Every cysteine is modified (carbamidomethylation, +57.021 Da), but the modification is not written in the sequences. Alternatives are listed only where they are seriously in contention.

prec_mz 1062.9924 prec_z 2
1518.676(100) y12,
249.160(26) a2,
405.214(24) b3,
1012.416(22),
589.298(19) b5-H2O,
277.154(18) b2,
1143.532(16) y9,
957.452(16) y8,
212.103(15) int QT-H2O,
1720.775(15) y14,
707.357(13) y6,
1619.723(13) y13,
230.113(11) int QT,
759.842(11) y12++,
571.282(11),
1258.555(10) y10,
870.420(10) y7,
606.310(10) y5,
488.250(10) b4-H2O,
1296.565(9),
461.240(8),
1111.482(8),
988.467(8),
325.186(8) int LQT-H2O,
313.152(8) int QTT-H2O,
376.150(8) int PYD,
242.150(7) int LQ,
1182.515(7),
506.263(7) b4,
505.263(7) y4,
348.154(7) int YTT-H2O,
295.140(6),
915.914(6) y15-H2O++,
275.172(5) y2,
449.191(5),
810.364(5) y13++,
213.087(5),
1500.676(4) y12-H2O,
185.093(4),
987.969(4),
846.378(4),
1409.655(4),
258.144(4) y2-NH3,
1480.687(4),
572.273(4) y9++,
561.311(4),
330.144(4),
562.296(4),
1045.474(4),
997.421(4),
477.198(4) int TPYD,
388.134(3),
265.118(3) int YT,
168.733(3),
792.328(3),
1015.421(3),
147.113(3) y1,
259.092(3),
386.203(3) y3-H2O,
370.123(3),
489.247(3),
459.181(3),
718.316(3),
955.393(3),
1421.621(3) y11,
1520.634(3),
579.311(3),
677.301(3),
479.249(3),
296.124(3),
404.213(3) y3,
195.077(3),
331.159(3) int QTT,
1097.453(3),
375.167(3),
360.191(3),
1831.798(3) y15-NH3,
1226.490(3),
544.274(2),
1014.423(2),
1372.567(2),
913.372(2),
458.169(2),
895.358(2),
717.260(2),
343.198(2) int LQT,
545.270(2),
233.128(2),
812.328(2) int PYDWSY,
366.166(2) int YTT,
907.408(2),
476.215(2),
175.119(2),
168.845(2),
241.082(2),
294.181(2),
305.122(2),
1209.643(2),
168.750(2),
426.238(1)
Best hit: YLQTTPYDWSYTTTEQK
Reliability: firm
Mods: none
Calculated mass: 2123.9688 Da
Error: +0.7 ppm
Species: Psylliodes chrysocephalus
Order not fixed by the main ion series: Y1-L2

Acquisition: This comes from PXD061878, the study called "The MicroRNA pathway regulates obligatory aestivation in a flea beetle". Sample organism: Psylliodes chrysocephalus. Conditions of this sample: material: whole body, adult females (pool of 4). Proteins were proteolysed with trypsin. For these measurements the instrument was Q Exactive and fragmentation was done by HCD.